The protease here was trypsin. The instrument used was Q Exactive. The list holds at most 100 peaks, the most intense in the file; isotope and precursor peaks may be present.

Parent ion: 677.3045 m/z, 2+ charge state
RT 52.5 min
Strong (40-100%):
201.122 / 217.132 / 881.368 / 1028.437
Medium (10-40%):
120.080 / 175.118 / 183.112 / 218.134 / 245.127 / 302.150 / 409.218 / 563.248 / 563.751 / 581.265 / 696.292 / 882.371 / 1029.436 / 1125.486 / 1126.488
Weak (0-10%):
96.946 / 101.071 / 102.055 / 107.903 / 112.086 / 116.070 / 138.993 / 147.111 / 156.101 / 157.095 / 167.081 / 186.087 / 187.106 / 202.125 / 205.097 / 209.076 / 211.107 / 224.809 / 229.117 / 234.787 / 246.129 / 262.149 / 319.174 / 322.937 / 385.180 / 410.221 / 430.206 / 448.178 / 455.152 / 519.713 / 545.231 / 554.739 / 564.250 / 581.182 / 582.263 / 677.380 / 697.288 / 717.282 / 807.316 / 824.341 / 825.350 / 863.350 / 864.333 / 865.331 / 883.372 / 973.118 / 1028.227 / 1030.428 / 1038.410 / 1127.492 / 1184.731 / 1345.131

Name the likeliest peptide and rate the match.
{"EVPFGQDGDFSR": "confident, 99%"}

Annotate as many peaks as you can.
101.071: imm Q, 102.055: a1, 112.086: imm R-17, 120.080: imm F, 175.118: y1, 186.087: int GQ, 201.122: a2, 202.125: a2 M+1, 205.097: int FG, 211.107: b2-18, 217.132: int PF-28, 218.134: int PF-28 M+1, 229.117: b2, 245.127: int PF, 246.129: int PF M+1, 262.149: y2, 302.150: int PFG, 409.218: y3, 410.221: y3 M+1, 430.206: int PFGQ, 448.178: int FGQD, 545.231: int PFGQD, 554.739: y10-17(2+), 563.248: y10(2+), 563.751: y10(2+) M+1, 564.250: y10(2+) M+2, 581.265: y5, 582.263: y5 M+1, 696.292: y6, 807.316: y7-17, 824.341: y7, 825.350: y7 M+1, 881.368: y8, 882.371: y8 M+1, 883.372: y8 M+2, 1028.437: y9, 1029.436: y9 M+1, 1125.486: y10, 1126.488: y10 M+1, 1127.492: y10 M+2